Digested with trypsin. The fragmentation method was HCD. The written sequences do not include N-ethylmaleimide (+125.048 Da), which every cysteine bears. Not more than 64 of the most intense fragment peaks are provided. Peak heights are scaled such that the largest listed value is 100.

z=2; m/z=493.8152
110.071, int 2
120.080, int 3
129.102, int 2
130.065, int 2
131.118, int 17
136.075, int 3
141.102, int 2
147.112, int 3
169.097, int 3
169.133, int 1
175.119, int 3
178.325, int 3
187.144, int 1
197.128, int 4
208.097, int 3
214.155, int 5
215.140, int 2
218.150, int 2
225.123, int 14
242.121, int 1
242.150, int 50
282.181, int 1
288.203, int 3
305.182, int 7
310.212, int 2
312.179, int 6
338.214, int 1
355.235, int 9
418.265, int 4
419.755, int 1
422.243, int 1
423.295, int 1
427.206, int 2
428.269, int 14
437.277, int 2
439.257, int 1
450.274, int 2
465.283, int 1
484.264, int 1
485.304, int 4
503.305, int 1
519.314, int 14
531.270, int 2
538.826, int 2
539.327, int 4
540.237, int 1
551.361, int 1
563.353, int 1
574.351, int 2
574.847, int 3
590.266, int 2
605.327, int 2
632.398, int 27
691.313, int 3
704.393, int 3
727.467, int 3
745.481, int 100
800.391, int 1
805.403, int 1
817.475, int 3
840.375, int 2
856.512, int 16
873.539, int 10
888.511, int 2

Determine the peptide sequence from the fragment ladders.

A precursor at m/z 493.8152 with charge 2+ means a neutral mass of 985.616 Da.

From the C-terminus, the y series, with water plus one proton (19.018) as its origin:
y1 147.112: +128.094 = K
y2 218.150: +71.038 = A
y3 305.182: +87.032 = S
y4 418.265: +113.083 = L/I
y5 519.314: +101.049 = T
y6 632.398: +113.084 = L/I
y7 745.481: +113.083 = L/I
y8 873.539: +128.058 = Q
What is left from the last y ion to MH+: 113.08 = L/I

b ladder, read from the N-terminal end, beginning with a proton (1.007):
b2 242.150: +241.143 = maybe L/I + Q; order not shown
b3 355.235: +113.085 = L/I

Answer: the peptide is LQLLTLSAK, with calculated mass 985.617 Da. The steps do not tell L from I, so the letters chosen there are not shown by the ladders.

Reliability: 0.99
Ions assigned: y1-H2O+ = 129.102, y1+ = 147.112, int(LT-CO) = 187.144, int(LT-H2O) = 197.128, a2+ = 214.155, int(LT) = 215.140, y2+ = 218.150, b2-NH3+ = 225.123, b2+ = 242.150, y3+ = 305.182, b3+ = 355.235, y4+ = 418.265, y8-H2O++ = 428.269, y8++ = 437.277, prec-NH3++ = 485.304, y5+ = 519.314, b5-H2O+ = 551.361, y6+ = 632.398, y7-H2O+ = 727.467, y7+ = 745.481, y8-NH3+ = 856.512, y8+ = 873.539